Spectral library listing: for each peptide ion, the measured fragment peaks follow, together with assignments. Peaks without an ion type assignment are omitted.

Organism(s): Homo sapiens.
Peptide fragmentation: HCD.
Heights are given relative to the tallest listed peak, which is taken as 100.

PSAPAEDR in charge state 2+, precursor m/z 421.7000
mass_to_charge = 157.097, rel_int = 22, label = a2
mass_to_charge = 167.082, rel_int = 27, label = b2-H2O
mass_to_charge = 175.119, rel_int = 20, label = y1
mass_to_charge = 185.092, rel_int = 23, label = b2
mass_to_charge = 238.118, rel_int = 25, label = b3-H2O
mass_to_charge = 256.127, rel_int = 7, label = b3
mass_to_charge = 290.146, rel_int = 10, label = y2
mass_to_charge = 294.142, rel_int = 20, label = y5++
mass_to_charge = 490.225, rel_int = 10, label = y4
mass_to_charge = 587.277, rel_int = 100, label = y5
mass_to_charge = 658.313, rel_int = 49, label = y6
mass_to_charge = 727.339, rel_int = 5, label = y7-H2O
mass_to_charge = 745.346, rel_int = 61, label = y7
Probability: 90%